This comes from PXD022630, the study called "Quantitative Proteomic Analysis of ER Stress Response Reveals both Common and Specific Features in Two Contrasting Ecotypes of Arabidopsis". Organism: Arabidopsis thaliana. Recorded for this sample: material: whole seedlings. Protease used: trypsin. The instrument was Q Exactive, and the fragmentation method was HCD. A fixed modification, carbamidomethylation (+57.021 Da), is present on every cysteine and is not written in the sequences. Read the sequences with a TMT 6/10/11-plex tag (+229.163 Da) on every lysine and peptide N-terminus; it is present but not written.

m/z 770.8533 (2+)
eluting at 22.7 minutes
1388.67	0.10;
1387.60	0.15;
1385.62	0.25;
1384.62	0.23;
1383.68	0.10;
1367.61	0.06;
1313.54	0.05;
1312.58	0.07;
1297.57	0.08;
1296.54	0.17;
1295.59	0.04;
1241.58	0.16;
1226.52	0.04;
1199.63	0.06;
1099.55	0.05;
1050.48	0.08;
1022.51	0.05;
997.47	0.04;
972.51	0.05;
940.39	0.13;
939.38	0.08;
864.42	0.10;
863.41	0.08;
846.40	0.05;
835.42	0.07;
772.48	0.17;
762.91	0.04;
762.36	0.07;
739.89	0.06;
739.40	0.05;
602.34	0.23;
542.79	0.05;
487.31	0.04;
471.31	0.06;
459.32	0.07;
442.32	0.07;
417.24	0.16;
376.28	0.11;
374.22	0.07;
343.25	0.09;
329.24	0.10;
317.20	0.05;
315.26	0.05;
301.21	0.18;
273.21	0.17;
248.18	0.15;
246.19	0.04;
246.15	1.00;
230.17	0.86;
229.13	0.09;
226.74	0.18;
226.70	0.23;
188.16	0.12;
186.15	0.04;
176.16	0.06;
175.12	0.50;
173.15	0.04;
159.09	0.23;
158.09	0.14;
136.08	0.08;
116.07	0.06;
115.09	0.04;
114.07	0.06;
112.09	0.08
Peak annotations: 112.09 -> immonium R-NH3, 158.09 -> y1-NH3+, 159.09 -> immonium W, 175.12 -> y1+, 229.13 -> y2-NH3+, 230.17 -> cleaved tag, 246.15 -> y2+, 317.20 -> b1+, 374.22 -> b2+, 459.32 -> a3+, 487.31 -> b3+, 602.34 -> b4+, 762.36 -> b5+, 835.42 -> a6+, 863.41 -> b6+, 939.38 -> y7+, 1295.59 -> b9+
Plausible peptides:
- SGLDCTWMDAR (0.99)
Elemental formula: C61[13C]4H102N17[15N]O21S2
Bonds covered: 8 of 10
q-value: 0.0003
Residues whose order the peaks leave open: W7-D9